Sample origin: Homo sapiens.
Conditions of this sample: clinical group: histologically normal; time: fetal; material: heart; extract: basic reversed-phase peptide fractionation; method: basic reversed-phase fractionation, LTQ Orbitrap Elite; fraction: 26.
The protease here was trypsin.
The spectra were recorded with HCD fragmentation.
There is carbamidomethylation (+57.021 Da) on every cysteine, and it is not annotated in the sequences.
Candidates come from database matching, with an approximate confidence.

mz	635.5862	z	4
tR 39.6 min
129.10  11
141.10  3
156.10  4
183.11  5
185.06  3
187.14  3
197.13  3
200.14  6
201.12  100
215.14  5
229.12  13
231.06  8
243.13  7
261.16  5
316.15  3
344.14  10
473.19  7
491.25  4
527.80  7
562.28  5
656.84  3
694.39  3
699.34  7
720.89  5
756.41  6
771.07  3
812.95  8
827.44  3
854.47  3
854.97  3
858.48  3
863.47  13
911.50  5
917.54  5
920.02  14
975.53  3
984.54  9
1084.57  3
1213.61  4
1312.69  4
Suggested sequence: DIDDLELTLAKVEKEKHATENK - 99%
Theoretical neutral mass: 2538.3177 Da; Error: -0.8 ppm; Intensity explained: 91%; Cleavages seen: 17 of 21; Measured neutral mass: 2538.316 Da; Residues whose order the peaks leave open: D1-I2, K14-E15, T19-E20, N21-K22
Interpreted peaks:
261.16: y2
491.25: y4
562.28: y5
699.34: y6
827.44: y7
1084.57: y9
1213.61: y10
1312.69: y11
656.84: y11²⁺
720.89: y12²⁺
756.41: y13²⁺
812.95: y14²⁺
863.47: y15²⁺
920.02: y16²⁺
984.54: y17²⁺
694.39: y18³⁺
771.07: y20³⁺
229.12: b2
344.14: b3
129.10: y1-H2O
854.47: y15-H2O²⁺
854.97: y15-NH3²⁺
911.50: y16-NH3²⁺
975.53: y17-H2O²⁺
201.12: a2
316.15: a3
187.14: int(LT-CO)
197.13: int(LT-H2O)
200.14: int(AK)
215.14: int(LT)
231.06: int(DD)
243.13: int(LE)
473.19: int(DDLE)